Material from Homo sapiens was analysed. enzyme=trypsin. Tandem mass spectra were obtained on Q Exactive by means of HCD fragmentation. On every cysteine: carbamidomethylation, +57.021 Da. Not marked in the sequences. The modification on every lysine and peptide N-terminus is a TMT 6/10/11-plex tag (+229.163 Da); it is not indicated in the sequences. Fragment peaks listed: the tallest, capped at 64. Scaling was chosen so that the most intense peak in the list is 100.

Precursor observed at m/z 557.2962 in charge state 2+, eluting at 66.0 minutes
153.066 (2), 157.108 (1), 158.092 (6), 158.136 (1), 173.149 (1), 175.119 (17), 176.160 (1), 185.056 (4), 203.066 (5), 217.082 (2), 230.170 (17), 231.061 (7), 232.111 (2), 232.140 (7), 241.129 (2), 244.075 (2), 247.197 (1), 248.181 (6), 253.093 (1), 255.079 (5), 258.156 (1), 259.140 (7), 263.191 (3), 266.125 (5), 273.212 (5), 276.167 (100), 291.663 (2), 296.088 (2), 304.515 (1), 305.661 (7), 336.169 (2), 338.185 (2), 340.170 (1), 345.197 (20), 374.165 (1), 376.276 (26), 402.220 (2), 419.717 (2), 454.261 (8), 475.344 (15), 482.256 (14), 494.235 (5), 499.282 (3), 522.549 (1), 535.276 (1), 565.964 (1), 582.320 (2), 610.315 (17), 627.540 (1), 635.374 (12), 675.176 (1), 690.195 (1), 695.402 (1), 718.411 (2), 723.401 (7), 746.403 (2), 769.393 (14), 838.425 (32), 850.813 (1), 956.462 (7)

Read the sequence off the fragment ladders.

The 2+ precursor ion, m/z 557.2962, has neutral mass 1112.578 Da.

Reading the y ions from the C-terminus, with water plus a proton (19.018) as the start:
y1 175.119: +156.101 = R
y2 276.167: +101.048 = T
y(n) 769.393: +493.226 = a stretch of undetermined residues
From the final y ion to the full peptide (MH+): 344.19 = D with the terminal +229.16

Beginning at a proton (1.007), read the b ions from the N-terminus:
b1 345.197: +344.190 = D with the terminal +229.16
b2 482.256: +137.059 = H
b3 610.315: +128.059 = Q
b4 723.401: +113.086 = L/I
b5 838.425: +115.024 = D
MH+ minus water minus the last b ion: 257.15 = possibly R + T

The matching peptide is DHQLDTR; 1112.578 Da is its calculated mass. Telling L from I takes more than these masses.

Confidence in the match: 95%
Peak annotations: {"157.108": "y1-18", "158.092": "y1-17", "175.119": "y1", "217.082": "DT internal", "230.170": "tag ion", "258.156": "y2-18", "259.140": "y2-17", "266.125": "HQ internal", "276.167": "y2", "345.197": "b1", "374.165": "y3-17", "419.717": "b5^2+", "454.261": "a2", "482.256": "b2", "494.235": "HQLD internal", "582.320": "a3", "610.315": "b3", "695.402": "a4", "723.401": "b4", "769.393": "y6", "838.425": "b5"}